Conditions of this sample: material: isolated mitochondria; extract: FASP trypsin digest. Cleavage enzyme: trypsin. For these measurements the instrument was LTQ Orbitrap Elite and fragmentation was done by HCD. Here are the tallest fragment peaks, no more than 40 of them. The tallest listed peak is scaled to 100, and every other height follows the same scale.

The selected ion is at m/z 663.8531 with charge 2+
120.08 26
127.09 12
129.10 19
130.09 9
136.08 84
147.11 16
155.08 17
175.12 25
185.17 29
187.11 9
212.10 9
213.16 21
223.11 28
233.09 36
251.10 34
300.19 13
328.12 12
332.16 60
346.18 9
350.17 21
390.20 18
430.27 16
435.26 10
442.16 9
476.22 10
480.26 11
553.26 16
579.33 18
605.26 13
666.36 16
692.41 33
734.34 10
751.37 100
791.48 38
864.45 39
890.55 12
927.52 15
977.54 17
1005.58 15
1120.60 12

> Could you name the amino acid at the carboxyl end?
K, lysine.

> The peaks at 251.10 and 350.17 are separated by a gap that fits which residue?
The residue mass of valine (V) is 99.07, which matches the gap of 99.07.

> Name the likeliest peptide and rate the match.
YSVILPTYNEK - firm, 99%

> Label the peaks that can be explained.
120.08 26 unknown
127.09 12 unknown
129.10 19 y1-H2O+
130.09 9 y1-NH3+
136.08 84 imm. Y
147.11 16 y1+
155.08 17 unknown
175.12 25 unknown
185.17 29 internal VI-CO
187.11 9 internal SV
212.10 9 unknown
213.16 21 internal VI
223.11 28 a2+
233.09 36 b2-H2O+
251.10 34 b2+
300.19 13 internal SVI
328.12 12 unknown
332.16 60 b3-H2O+
346.18 9 unknown
350.17 21 b3+
390.20 18 y3+
430.27 16 unknown
435.26 10 unknown
442.16 9 unknown
476.22 10 internal PTYN
480.26 11 unknown
553.26 16 y4+
579.33 18 unknown
605.26 13 internal PTYNE
666.36 16 unknown
692.41 33 unknown
734.34 10 y6-NH3+
751.37 100 y6+
791.48 38 unknown
864.45 39 y7+
890.55 12 unknown
927.52 15 unknown
977.54 17 y8+
1005.58 15 unknown
1120.60 12 unknown

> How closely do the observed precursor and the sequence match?
The computed m/z is 663.8506; the error is therefore +3.7 ppm.